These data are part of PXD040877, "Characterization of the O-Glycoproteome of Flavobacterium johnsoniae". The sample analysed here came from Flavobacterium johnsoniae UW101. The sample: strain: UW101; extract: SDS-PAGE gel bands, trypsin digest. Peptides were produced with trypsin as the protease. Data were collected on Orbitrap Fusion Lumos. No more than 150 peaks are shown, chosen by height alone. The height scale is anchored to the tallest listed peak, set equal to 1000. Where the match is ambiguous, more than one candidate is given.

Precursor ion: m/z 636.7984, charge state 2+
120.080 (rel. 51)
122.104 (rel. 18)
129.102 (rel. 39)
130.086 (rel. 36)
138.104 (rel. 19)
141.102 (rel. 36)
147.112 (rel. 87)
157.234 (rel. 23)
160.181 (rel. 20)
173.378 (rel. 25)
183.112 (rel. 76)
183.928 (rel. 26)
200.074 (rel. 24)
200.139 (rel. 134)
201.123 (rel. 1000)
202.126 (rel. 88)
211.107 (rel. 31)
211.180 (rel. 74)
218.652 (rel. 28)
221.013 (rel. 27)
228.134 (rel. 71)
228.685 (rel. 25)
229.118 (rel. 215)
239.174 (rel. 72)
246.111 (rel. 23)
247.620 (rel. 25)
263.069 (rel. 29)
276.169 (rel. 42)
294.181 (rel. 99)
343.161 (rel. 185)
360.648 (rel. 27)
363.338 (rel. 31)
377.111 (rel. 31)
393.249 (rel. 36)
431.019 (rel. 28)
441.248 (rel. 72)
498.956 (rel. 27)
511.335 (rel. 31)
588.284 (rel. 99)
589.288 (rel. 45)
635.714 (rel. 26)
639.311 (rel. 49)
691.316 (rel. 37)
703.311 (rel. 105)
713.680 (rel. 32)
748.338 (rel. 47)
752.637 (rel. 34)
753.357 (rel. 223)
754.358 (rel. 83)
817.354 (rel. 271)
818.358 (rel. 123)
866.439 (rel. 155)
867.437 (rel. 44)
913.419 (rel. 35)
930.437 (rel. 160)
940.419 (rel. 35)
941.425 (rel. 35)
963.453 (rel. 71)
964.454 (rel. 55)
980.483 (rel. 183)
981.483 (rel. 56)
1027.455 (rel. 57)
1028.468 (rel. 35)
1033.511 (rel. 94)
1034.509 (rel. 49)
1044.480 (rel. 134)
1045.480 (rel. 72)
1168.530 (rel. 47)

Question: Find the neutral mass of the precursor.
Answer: Neutral mass = 2 × (m/z − 1.00728) = 1271.582 Da.

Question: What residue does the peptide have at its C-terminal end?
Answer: Lysine (K).

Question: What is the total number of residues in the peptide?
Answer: Number of residues: 10.

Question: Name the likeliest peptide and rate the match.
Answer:
* DLNLNDM[+15.9949]FFK (near certain)

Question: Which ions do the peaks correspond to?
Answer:
  147.112 y1 +K
  294.181 y2 +F
  441.248 y3 +F
  588.284 y4 +M[+15.9949]
  703.311 y5 +D
  817.354 y6 +N
  930.437 y7 +L
  1044.480 y8 +N
  229.118 b2 +DL
  343.161 b3 +N
  129.102 y1-H2O
  130.086 y1-NH3
  276.169 y2-H2O
  639.311 y5-CH4SO
  753.357 y6-CH4SO
  866.439 y7-CH4SO
  913.419 y7-NH3
  980.483 y8-CH4SO
  1027.455 y8-NH3
  211.107 b2-H2O
  201.123 a2
  200.139 internal-LN-CO
  228.134 internal-LN
  263.069 internal-DM[+15.9949]
  377.111 internal-NDM[+15.9949]
  120.080 imm F
  202.126 a2 iso1
  589.288 y4 iso1
  754.358 y6-CH4SO iso1
  818.358 y6 iso1
  867.437 y7-CH4SO iso1
  981.483 y8-CH4SO iso1
  1045.480 y8 iso1

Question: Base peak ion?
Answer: The identity of the m/z 201.123 peak is a2: the first 2 residues (DL), charge 1+, minus CO.